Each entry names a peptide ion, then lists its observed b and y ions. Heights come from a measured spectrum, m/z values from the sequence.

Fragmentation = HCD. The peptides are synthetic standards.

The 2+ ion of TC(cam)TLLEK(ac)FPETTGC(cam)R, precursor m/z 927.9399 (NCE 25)
175.119 2 y1
262.086 7 b2
363.133 11 b3
392.171 7 y3
476.217 11 b4
493.219 6 y4
589.301 10 b5
594.266 8 y5
718.344 7 b6
723.309 3 y6
732.358 2 b12++
797.401 3 y13++
820.362 100 y7
888.450 15 b7
967.430 65 y8
1035.518 18 b8
1137.536 36 y9
1266.578 47 y10
1379.662 29 y11
1492.746 8 y12
1593.794 8 y13

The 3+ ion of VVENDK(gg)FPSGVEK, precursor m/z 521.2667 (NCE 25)
147.113 6 y1
199.144 25 b2
276.155 4 y2
308.669 32 y6++
328.187 4 b3
382.203 4 y7++
400.201 2 b6++
432.245 4 y4
442.230 2 b4
473.735 4 b7++
503.272 3 y8++
519.277 11 y5
557.257 5 b5
560.785 4 y9++
616.330 100 y6
617.807 9 y10++
682.328 40 y11++
708.344 2 b12++
731.862 25 y12++
763.398 19 y7
799.394 9 b6
946.463 6 b7
1005.536 2 y8
1120.563 3 y9

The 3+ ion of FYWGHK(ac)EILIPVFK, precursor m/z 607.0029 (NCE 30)
147.113 12 y1
197.128 10 y3++
245.655 2 y4++
294.181 35 y2
311.139 17 b2
490.302 100 y4
495.727 8 b7++
552.269 2 b8++
603.386 19 y5
633.384 29 y10++
661.895 25 y11++
716.471 19 y6
754.935 86 y12++
829.555 11 y7
836.466 30 y13++
958.597 11 y8
990.447 14 b7
1103.531 9 b8
1128.703 12 y9

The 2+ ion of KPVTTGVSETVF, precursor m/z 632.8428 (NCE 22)
166.086 86 y1
265.155 36 y2
325.223 10 b3
366.202 5 y3
426.271 8 b4
450.245 5 b9++
500.769 56 b10++
550.303 45 b11++
582.277 6 y5
683.409 29 b7
770.441 8 b8
899.483 28 b9
1000.531 100 b10
1099.599 60 b11

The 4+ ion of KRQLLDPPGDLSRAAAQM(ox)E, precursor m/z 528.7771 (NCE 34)
148.060 31 y1
263.677 4 b4++
285.203 1 b2
295.096 21 y2
320.219 9 b5++
377.732 100 b6++
413.262 2 b3
426.259 20 b7++
474.785 7 b8++
492.948 1 b13+++
503.296 2 b9++
516.627 4 b14+++
526.346 5 b4
540.306 16 b15+++
560.809 10 b10++
563.985 29 b16+++
606.671 13 b17+++
617.351 2 b11++
631.296 2 y12++
639.430 9 b5
679.822 4 y13++
754.457 60 b6
809.955 3 b15++
845.473 12 b16++
851.510 2 b7
909.503 5 b17++

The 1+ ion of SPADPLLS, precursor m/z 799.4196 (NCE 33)
185.092 17 b2
219.134 10 y2
256.129 12 b3
371.156 100 b4
429.271 56 y4
468.209 23 b5
581.293 44 b6
694.377 30 b7

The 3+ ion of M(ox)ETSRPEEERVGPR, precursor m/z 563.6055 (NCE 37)
175.119 10 y1
272.172 3 y2
277.085 4 b2
292.685 21 y5++
329.193 11 y3
357.206 100 y6++
421.728 23 y7++
428.262 14 y4
486.249 2 y8++
534.775 46 y9++
621.266 1 b5
631.278 2 b10++
656.342 2 y11++
706.866 7 y12++
709.322 1 b12++
771.387 1 y13++
847.361 3 b7
976.404 6 b8

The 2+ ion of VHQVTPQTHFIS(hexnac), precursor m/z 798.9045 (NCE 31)
237.135 100 b2
365.193 47 b3
464.262 18 b4
514.767 37 b9++
565.309 9 b5
588.301 37 b10++
644.844 20 b11++

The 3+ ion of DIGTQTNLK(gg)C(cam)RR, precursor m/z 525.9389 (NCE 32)
175.119 1 y1
229.118 4 b2
531.285 4 y7++
595.315 6 y8++
645.838 7 y9++
674.349 100 y10++